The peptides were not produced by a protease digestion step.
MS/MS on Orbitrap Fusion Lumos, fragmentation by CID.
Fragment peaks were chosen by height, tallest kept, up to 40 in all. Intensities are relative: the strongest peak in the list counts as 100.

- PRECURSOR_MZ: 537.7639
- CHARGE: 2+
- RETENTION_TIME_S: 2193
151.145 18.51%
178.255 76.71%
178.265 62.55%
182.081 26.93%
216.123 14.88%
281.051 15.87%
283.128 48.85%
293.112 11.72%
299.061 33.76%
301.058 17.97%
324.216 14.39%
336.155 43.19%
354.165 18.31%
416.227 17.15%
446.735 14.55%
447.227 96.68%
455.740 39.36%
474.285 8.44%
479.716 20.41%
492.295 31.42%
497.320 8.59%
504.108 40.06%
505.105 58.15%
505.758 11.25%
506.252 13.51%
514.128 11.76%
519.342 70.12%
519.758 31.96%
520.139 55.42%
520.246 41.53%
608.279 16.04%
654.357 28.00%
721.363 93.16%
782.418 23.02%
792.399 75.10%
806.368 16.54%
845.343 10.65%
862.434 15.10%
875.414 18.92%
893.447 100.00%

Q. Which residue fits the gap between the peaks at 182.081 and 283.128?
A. Here the gap is 101.047, a match for threonine (T) with its residue mass of 101.048.

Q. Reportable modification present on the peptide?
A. No.

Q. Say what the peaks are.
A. 182.081 -> y1 | 283.128 -> y2 | 336.155 -> y3-H2O | 354.165 -> y3 | 447.227 -> b8++ | 608.279 -> b5 | 721.363 -> b6 | 792.399 -> b7 | 806.368 -> y7-H2O | 893.447 -> b8

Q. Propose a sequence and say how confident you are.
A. HLNENIATY, 99%